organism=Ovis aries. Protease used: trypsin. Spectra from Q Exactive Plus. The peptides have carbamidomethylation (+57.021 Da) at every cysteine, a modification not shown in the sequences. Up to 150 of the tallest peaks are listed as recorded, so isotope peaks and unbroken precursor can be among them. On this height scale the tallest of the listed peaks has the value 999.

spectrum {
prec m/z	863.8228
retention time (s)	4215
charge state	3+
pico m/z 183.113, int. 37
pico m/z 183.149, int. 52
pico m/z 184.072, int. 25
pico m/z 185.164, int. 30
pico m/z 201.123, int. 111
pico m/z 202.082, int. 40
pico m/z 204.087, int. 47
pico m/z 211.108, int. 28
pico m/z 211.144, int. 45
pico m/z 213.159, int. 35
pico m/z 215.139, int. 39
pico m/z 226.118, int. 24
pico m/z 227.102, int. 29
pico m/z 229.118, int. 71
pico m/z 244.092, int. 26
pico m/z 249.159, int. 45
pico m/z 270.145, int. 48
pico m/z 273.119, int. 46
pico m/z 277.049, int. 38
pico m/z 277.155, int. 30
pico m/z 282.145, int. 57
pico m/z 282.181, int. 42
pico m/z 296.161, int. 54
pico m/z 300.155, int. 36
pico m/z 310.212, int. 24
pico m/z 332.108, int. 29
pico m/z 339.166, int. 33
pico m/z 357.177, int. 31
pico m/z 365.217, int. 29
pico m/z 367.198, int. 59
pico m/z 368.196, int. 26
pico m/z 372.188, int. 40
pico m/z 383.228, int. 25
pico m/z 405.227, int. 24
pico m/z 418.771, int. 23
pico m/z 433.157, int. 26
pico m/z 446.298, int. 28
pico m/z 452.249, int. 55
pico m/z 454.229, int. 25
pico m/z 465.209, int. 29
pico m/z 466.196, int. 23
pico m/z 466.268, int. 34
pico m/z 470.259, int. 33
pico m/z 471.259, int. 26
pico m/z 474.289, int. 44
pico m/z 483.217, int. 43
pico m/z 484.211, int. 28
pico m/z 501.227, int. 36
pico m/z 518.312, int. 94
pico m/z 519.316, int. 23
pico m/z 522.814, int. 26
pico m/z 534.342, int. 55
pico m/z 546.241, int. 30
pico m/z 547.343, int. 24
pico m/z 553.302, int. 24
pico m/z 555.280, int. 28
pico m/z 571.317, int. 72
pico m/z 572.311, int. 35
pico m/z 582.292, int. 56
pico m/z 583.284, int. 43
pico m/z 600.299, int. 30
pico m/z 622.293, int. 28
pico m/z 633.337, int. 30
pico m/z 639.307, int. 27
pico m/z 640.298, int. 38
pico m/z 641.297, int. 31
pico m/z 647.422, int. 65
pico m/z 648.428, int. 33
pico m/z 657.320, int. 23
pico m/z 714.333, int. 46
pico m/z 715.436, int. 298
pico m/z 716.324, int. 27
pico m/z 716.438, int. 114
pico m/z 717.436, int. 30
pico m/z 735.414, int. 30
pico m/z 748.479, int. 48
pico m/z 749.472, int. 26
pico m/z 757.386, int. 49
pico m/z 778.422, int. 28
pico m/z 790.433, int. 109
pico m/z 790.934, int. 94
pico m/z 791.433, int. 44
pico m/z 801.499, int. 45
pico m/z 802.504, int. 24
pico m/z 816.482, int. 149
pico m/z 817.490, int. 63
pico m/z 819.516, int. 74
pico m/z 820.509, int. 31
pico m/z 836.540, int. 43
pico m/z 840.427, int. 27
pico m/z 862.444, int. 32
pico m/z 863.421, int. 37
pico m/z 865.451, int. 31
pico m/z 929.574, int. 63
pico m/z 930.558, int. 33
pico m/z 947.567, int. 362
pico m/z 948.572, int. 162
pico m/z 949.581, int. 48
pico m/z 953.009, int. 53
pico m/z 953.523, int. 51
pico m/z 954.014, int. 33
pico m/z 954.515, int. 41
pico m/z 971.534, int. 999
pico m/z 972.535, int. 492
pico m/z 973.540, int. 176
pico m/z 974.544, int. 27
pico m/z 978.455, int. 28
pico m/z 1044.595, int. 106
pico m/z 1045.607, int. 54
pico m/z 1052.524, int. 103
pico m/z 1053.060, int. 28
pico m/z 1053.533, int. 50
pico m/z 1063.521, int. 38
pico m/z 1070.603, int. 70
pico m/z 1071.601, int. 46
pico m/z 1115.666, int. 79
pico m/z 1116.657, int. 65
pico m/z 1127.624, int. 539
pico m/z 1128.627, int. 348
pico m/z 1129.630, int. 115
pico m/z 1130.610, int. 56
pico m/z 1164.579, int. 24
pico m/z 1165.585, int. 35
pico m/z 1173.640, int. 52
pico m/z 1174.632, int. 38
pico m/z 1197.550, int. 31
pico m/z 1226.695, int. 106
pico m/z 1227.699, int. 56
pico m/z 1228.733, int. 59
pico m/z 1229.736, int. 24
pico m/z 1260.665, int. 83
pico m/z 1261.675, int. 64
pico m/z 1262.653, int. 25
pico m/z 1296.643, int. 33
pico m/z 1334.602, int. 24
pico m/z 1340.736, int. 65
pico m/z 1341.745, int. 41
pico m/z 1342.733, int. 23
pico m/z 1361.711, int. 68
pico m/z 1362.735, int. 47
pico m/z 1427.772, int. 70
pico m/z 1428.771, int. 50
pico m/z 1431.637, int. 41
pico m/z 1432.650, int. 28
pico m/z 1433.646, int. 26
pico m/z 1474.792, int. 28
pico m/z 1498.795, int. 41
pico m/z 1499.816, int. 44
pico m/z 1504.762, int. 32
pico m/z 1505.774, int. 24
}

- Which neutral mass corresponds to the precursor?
  2588.447 Da [(m/z − 1.00728) × 3].

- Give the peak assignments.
  y4 446.298, y5 +T 547.343, y7 +PA 715.436, y8 +T 816.482, y9 +L 929.574, y10 +D 1044.595, y11 +E 1173.640, y12 +S 1260.665, y13 +T 1361.711, y14 +L 1474.792, b2 +VL 213.159, b5 +LAH 534.342, b6 +L 647.422, b7 +T 748.479, b8 +A 819.516, b9 +Q 947.567, b9²⁺ 474.289, b10²⁺ +P 522.814, b11 +A 1115.666, b12 +L 1228.733, y4-NH3²⁺ 215.139, b8-H2O 801.499, b9-NH3 930.558, a2 185.164, int(TPA) 270.145, int(PAL) 282.181, int(SED) 332.108, int(PATS) 357.177, int(AQPA) 368.196, int(PALT) 383.228, int(TSED) 433.157, int(PALTS) 470.259, b6 iso1 648.428, y7 iso1 716.438, y7 iso2 717.436, b8-H2O iso1 802.504, y8 iso1 817.490, b9 iso1 948.572, b9 iso2 949.581, y10 iso1 1045.607, b12 iso1 1229.736, y12 iso1 1261.675

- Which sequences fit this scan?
  VLLAHLTAQPALTSEDLTPATSIVK
Estimated confidence: very strong, 99%